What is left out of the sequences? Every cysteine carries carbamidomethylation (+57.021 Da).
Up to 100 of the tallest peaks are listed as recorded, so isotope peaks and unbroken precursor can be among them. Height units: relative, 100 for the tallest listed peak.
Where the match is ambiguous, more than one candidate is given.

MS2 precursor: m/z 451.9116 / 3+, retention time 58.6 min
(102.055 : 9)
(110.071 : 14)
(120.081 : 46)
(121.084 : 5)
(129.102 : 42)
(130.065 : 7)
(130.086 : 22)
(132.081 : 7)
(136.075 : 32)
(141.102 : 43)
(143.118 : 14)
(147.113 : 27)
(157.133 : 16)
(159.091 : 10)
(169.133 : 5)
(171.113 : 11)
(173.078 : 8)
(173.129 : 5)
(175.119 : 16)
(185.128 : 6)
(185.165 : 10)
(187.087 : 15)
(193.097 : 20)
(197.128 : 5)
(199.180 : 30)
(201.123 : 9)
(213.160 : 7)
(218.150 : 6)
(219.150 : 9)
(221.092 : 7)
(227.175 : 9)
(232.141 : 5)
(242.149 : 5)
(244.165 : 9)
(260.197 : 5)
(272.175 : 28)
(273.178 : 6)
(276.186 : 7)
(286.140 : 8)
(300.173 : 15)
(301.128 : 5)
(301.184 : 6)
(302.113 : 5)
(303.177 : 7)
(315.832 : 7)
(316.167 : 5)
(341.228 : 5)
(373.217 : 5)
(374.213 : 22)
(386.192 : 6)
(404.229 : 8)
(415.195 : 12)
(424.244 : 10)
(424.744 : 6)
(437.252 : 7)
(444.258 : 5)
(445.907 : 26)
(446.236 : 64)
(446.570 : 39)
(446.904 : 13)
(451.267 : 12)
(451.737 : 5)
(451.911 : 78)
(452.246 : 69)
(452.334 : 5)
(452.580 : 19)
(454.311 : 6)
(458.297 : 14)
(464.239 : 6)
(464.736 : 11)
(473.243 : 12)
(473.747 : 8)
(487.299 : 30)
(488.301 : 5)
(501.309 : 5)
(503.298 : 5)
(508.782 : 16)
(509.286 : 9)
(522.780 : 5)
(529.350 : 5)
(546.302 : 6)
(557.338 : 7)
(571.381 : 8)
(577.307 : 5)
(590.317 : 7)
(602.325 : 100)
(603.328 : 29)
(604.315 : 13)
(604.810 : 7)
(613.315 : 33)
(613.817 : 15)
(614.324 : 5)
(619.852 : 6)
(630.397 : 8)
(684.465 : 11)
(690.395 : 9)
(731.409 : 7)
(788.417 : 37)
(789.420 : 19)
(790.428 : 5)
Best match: ALRLPLQDVYK with a calcium ion in place of two protons (+37.947 Da); the site is not settled
Probability: 60%
Peak annotations: 129.102: y1-18, 130.086: y1-17, 136.075: imm Y, 147.113: y1, 157.133: a2, 185.128: b2, 219.150: b4-17^2, 276.186: b5^2, 341.228: b3, 445.907: parent-18^3, 446.236: parent-17^3, 446.570: parent-17^3+i, 446.904: parent-17^3+2i, 451.911: parent^3, 452.246: parent^3+i, 452.580: parent^3+2i, 454.311: b4, 464.239: b8-18^2, 464.736: b8-17^2, 473.243: b8^2, 473.747: b8^2+i, 522.780: b9^2, 604.315: b10^2

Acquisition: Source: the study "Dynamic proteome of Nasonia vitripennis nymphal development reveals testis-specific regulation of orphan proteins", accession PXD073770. The sample originates from Nasonia vitripennis. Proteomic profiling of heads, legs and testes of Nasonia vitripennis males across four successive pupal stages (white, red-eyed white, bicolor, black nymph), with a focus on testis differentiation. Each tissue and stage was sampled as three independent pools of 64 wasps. Protease for the digest: trypsin. The instrument was Q Exactive HF.